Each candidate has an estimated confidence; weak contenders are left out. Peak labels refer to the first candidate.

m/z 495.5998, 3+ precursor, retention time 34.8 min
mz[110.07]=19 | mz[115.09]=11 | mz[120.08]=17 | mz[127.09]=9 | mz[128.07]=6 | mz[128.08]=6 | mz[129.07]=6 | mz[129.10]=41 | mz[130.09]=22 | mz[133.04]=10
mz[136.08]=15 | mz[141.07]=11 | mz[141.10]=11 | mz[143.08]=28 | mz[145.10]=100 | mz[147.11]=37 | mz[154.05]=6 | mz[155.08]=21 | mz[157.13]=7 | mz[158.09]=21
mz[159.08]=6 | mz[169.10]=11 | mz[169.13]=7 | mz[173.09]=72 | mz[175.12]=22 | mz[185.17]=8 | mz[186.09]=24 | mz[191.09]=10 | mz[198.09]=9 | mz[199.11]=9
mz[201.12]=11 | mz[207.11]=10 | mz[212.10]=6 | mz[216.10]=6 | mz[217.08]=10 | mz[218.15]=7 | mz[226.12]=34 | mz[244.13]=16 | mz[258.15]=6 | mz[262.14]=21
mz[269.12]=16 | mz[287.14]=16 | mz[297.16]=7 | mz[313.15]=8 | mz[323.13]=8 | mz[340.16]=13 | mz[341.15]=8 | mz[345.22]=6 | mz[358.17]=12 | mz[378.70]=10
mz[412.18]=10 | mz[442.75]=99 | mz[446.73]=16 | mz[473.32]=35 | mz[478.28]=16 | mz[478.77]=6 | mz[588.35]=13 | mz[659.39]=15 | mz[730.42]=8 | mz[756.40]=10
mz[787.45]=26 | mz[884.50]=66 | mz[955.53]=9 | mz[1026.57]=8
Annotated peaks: 147.11 -> y1; 473.32 -> y4; 588.35 -> y5; 659.39 -> y6; 730.42 -> y7; 787.45 -> y8; 884.50 -> y9; 442.75 -> y9^2+; 955.53 -> y10; 478.28 -> y10^2+; 1026.57 -> y11; 173.09 -> b2; 287.14 -> b3; 358.17 -> b4; 129.10 -> y1-H2O; 130.09 -> y1-NH3; 155.08 -> b2-H2O; 269.12 -> b3-H2O; 340.16 -> b4-H2O; 341.15 -> b4-NH3; 145.10 -> a2; 115.09 -> int. AA-CO; 129.07 -> int. GA; 141.10 -> int. AP-CO; 143.08 -> int. AA; 158.09 -> int. AN-CO; 169.10 -> int. AP; 186.09 -> int. AN; 226.12 -> int. APG; 244.13 -> int. ATA; 297.16 -> int. AAPG; 412.18 -> int. PGAAD
Sequence: TANATAAPGAADGLRK
Posterior probability: 99%
Modified residues: none; Precursor error: +2.2 ppm; Share of listed intensity explained: 72%; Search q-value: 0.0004; Protein's organism: Caenorhabditis elegans; Stretches of unproven order: T1-A2, G13-R15

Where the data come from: The study covers Caenorhabditis elegans and Homo sapiens. The protein sample was treated with trypsin for digestion. The instrument was Q Exactive HF, and the fragmentation method was HCD.